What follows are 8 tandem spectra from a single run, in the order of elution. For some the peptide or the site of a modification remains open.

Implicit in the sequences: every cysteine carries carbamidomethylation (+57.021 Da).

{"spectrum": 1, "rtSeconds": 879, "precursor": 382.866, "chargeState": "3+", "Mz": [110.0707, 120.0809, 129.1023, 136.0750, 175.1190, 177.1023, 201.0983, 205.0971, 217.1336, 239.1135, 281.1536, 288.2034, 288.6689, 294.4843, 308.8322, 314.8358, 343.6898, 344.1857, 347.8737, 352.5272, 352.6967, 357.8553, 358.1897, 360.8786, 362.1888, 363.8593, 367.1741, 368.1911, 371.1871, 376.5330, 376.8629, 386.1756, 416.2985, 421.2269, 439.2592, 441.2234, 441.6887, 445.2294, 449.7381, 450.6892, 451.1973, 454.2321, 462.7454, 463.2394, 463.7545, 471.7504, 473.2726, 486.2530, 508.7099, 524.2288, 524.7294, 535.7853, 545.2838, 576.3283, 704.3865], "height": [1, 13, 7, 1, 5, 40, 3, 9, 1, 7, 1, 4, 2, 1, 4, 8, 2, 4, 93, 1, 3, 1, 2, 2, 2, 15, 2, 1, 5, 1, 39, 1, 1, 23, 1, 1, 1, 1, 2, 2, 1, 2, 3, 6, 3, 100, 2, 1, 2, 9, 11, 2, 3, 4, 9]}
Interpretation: GFTHQCKLR (prob. 0.99)
Mods: only the fixed ones
Ion assignments: 471.75 is y7^2, 177.10 is a2, 376.86 is parent-H2O^3, 421.23 is y6^2, 363.86 is y8^3, 120.08 is F immonium, 205.10 is b2, 704.39 is y5, 314.84 is y7^3, 239.11 is int(TH), 463.24 is y7-NH3^2, 175.12 is y1, 344.19 is y5-NH3^2, 288.20 is y2, 576.33 is y4, 352.70 is y5^2, 462.75 is y7-H2O^2, 545.28 is y8^2, 288.67 is y4^2, 367.17 is int(THQ), 110.07 is H immonium, 416.30 is y3, 281.15 is y6^3

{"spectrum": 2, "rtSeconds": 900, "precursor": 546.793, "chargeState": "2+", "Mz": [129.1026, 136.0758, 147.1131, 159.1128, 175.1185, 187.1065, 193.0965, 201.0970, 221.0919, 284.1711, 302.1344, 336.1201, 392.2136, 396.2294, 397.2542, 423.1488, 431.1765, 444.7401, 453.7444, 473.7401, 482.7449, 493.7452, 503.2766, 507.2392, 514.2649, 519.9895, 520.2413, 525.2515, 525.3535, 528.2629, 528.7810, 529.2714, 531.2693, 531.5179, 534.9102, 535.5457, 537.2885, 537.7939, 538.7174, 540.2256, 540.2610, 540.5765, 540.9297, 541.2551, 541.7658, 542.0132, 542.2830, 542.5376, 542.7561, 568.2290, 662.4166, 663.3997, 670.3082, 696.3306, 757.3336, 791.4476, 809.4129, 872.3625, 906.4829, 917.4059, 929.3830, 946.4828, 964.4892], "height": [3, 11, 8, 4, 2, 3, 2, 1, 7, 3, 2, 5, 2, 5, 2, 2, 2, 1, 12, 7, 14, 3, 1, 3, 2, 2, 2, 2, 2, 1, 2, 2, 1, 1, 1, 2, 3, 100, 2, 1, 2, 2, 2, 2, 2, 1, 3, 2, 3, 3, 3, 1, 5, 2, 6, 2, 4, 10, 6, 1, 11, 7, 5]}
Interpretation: SVDEHKLHK (prob. 0.99)
Mods: none
Ion assignments: 537.79 is parent-H2O^2, 453.74 is y7^2, 147.11 is y1, 473.74 is b8^2, 946.48 is b8, 906.48 is y7, 396.23 is y6^2, 159.11 is a2, 809.41 is b7, 284.17 is y2, 662.42 is y5, 129.10 is y1-H2O, 187.11 is b2, 568.23 is b5, 397.25 is y3, 525.35 is y4, 696.33 is b6, 302.13 is b3, 791.45 is y6, 431.18 is b4, 503.28 is y8^2, 444.74 is y7-H2O^2

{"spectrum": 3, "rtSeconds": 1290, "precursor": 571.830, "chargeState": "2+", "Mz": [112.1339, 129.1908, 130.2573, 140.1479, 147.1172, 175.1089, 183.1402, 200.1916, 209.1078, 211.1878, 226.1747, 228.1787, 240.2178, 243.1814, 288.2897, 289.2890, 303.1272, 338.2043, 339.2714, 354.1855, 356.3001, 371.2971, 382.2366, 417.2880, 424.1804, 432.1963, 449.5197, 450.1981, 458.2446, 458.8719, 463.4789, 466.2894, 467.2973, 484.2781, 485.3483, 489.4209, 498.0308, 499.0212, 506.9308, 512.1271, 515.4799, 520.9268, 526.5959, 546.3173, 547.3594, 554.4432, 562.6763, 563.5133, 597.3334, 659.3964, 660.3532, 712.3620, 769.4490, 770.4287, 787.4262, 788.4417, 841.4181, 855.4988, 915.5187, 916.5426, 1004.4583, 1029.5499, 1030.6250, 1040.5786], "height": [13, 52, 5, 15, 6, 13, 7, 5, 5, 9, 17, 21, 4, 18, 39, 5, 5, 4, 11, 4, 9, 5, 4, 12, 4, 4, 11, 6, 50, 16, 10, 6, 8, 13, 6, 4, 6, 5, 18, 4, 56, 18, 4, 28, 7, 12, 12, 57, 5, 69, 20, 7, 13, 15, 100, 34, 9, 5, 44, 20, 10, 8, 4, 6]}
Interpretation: INKQLEEIR (prob. 0.90)
Mods: none
Ion assignments: 787.43 is y6, 915.52 is y7, 1029.55 is y8

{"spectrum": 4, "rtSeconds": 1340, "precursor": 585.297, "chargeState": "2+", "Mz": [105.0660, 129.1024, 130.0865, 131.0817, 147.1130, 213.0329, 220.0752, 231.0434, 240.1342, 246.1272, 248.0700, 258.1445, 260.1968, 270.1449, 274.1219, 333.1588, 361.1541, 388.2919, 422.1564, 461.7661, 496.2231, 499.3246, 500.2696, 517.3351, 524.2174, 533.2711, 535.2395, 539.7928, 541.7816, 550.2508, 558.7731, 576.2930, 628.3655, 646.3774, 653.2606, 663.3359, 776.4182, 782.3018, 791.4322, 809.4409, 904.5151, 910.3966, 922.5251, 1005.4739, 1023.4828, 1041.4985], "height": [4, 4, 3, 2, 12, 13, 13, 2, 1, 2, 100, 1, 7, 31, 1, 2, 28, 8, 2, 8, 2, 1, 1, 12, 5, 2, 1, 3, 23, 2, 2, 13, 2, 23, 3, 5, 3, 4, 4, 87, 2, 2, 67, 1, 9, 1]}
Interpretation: SCIYEEKLK (prob. 0.99)
Mods: only the fixed ones
Ion assignments: 248.07 is b2, 809.44 is y6, 922.53 is y7, 361.15 is b3, 646.38 is y5, 541.78 is y8^2, 220.08 is a2, 576.29 is parent-H2O^2, 147.11 is y1, 517.34 is y4, 1023.48 is b8, 388.29 is y3, 461.77 is y7^2, 260.20 is y2, 524.22 is b4, 129.10 is y1-H2O, 782.30 is b6, 791.43 is y6-H2O, 653.26 is b5, 130.09 is y1-NH3, 550.25 is int(YEEK), 628.37 is y5-H2O, 904.52 is y7-H2O, 910.40 is b7, 246.13 is int(CI-CO), 533.27 is y8-NH3^2, 496.22 is a4, 422.16 is int(YEE), 333.16 is a3, 535.24 is int(IYEE), 499.32 is y4-H2O, 1005.47 is b8-H2O, 274.12 is int(CI), 240.13 is int(EK-H2O), 258.14 is int(EK), 500.27 is int(EEKL)

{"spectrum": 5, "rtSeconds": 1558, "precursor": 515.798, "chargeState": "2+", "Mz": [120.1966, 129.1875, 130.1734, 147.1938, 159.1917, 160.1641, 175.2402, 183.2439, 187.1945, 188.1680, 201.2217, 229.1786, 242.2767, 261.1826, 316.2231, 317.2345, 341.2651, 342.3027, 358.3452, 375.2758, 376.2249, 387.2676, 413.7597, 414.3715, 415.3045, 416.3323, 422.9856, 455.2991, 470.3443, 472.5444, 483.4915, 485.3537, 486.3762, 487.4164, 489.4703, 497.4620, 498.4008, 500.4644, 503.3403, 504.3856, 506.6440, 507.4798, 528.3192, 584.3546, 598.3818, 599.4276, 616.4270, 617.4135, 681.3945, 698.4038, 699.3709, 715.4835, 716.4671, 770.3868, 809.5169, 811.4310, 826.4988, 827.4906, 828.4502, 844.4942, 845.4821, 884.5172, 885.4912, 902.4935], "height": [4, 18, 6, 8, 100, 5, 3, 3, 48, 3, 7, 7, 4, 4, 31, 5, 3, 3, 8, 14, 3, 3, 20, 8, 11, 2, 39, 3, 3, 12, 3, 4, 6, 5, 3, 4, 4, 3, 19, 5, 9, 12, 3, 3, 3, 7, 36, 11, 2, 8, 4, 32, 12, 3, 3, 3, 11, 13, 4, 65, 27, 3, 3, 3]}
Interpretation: SVEVLKNNK (prob. 0.60)
Ion assignments: 844.49 is y7

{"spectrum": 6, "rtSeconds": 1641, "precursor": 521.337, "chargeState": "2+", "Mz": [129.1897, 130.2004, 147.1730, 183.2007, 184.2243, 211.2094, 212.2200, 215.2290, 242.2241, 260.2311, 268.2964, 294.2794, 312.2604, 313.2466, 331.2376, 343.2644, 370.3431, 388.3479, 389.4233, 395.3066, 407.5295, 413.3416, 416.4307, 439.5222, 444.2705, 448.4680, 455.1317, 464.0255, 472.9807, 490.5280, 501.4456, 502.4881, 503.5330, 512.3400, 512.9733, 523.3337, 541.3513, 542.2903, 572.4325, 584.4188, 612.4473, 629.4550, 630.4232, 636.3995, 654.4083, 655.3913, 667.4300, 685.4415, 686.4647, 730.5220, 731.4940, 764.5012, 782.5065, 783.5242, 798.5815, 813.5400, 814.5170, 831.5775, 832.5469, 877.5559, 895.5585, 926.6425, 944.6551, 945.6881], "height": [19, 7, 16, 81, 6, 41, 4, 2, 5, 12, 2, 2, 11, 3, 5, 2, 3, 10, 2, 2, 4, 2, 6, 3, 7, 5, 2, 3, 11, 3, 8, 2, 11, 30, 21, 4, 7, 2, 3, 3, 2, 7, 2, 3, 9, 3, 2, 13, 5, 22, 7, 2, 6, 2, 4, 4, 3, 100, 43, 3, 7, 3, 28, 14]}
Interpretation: PLTTQIKIK (prob. 0.60)
Ion assignments: 512.34 is parent-H2O^2, 895.56 is b8, 877.56 is b8-H2O, 814.52 is y7-NH3

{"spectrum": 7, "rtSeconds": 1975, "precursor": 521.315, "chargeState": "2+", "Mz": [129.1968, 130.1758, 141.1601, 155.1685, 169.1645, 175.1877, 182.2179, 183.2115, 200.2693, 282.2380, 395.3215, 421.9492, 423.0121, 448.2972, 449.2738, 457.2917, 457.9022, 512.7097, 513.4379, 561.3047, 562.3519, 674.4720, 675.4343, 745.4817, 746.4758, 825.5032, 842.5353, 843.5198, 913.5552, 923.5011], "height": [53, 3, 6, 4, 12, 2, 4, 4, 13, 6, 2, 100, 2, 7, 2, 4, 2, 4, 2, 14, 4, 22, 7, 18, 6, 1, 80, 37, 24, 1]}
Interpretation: KAPALLCLR (prob. 0.60)
Ion assignments: none

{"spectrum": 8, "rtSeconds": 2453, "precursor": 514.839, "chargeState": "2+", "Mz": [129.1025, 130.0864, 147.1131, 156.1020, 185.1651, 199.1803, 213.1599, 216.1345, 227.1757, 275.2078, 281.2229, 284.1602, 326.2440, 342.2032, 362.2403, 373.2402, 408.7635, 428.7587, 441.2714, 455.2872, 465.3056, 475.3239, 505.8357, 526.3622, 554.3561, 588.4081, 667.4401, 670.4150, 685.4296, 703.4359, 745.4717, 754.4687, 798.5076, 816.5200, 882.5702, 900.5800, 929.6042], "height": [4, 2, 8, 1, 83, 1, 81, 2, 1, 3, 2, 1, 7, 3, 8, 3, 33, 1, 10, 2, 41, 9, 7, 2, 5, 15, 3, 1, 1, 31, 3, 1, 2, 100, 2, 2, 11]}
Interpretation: VLLDLLSKK (prob. 0.99)
Mods: none
Ion assignments: 816.52 is y7, 185.17 is a2, 213.16 is b2, 465.31 is y8^2, 408.76 is y7^2, 703.44 is y6, 588.41 is y5, 929.60 is y8, 441.27 is b4, 475.32 is y4, 362.24 is y3, 147.11 is y1, 326.24 is b3, 505.84 is parent-H2O^2, 554.36 is b5, 129.10 is y1-H2O, 275.21 is y2, 667.44 is b6, 342.20 is int(LLD), 798.51 is y7-H2O, 526.36 is a5, 455.29 is int(LLDL), 216.13 is int(SK), 130.09 is y1-NH3, 882.57 is b8, 685.43 is y6-H2O, 227.18 is int(LL), 754.47 is b7, 199.18 is int(LL-CO)

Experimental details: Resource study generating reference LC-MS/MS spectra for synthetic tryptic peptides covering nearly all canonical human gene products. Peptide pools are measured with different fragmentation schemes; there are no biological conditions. Sample conditions: run type: standard. Fragmented by HCD. The sample consists of synthetic peptides.